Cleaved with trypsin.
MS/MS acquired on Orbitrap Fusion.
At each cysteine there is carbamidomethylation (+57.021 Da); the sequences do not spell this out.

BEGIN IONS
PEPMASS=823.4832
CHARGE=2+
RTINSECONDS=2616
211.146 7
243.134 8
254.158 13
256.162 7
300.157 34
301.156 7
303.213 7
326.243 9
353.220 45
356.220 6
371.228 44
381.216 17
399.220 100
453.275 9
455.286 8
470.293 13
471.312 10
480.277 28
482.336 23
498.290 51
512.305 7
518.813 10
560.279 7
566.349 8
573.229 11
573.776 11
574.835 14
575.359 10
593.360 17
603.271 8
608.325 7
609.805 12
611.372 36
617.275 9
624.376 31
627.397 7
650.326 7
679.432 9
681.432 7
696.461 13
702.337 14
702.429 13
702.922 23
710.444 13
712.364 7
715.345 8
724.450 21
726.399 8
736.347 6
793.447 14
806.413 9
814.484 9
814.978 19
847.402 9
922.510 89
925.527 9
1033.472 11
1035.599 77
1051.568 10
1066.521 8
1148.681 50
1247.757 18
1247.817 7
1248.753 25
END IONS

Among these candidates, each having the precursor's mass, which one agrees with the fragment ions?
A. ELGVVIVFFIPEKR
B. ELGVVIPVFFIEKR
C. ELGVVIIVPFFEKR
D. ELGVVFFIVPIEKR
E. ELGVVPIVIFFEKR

ELGVVIIVPFFEKR, choice C. How many b and y ions does each candidate match? 13 for A, 12 for B, 15 for C, 10 for D and 11 for E.

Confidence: 99%
Fragment matches: [(303.21, "y2"), (726.40, "y5"), (922.51, "y7"), (1035.60, "y8"), (1148.68, "y9"), (574.84, "y9 2+"), (1247.76, "y10"), (624.38, "y10 2+"), (702.43, "y12 2+"), (243.13, "b2"), (300.16, "b3"), (399.22, "b4"), (498.29, "b5"), (611.37, "b6"), (724.45, "b7"), (806.41, "y6-NH3"), (381.22, "b4-H2O"), (480.28, "b5-H2O"), (593.36, "b6-H2O"), (371.23, "a4"), (470.29, "a5"), (696.46, "a7"), (814.48, "p-H2O 2+"), (814.98, "p-NH3 2+"), (326.24, "VII internal"), (1248.75, "y10 13C")]